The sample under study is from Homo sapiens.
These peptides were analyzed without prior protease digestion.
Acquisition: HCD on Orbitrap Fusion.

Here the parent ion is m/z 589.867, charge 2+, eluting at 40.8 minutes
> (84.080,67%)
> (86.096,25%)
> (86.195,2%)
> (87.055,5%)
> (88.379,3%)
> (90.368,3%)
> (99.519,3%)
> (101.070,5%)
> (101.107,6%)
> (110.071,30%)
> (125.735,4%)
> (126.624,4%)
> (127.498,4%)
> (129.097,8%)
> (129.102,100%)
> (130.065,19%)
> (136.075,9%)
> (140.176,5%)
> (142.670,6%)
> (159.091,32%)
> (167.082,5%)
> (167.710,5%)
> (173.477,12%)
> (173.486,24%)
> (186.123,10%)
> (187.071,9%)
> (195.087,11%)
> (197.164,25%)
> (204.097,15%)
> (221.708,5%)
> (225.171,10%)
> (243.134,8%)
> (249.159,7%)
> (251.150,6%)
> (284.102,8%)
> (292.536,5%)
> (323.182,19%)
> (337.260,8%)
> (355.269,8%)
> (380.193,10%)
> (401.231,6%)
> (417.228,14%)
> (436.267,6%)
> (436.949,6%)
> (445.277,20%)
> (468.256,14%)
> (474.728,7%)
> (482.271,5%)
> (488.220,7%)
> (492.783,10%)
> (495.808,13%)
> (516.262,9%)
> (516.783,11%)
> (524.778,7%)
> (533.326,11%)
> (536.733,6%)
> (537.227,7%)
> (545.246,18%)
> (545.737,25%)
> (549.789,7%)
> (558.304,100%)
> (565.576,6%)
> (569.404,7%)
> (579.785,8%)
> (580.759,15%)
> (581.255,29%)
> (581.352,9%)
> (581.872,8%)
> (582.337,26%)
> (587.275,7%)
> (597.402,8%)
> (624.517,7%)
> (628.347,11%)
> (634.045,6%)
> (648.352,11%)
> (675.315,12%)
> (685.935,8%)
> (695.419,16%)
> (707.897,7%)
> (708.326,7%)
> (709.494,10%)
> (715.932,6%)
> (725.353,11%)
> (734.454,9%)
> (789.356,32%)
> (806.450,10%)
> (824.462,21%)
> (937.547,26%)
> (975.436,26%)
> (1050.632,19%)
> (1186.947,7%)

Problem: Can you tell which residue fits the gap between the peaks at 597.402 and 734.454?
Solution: Here the gap is 137.052, a match for histidine (H) with its residue mass of 137.059.

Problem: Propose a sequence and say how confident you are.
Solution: {"KLIEIHGKAGL": 0.99}

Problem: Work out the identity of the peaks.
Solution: {"y5+": 445.277, "y6+": 582.337, "y7+": 695.419, "y8+": 824.462, "y9+": 937.547, "y10+": 1050.632, "b3+": 355.269, "b5+": 597.402, "b6+": 734.454, "b9++": 495.808, "y8-H2O+": 806.450, "b3-H2O+": 337.260, "a1+": 101.107, "a5+": 569.404, "precursor-NH3++": 581.352, "HGK internal": 323.182, "EIH internal": 380.193, "IHGK internal": 436.267, "imm(K-NH3)": 84.080, "imm(L/I)": 86.096, "imm(H)": 110.071}
Probable second peptide in the scan: RLM[Oxidation]EENWNA (2+), giving y2+ 204.097, b3+ 417.228, b5+ 675.315, b6+ 789.356, b7+ 975.436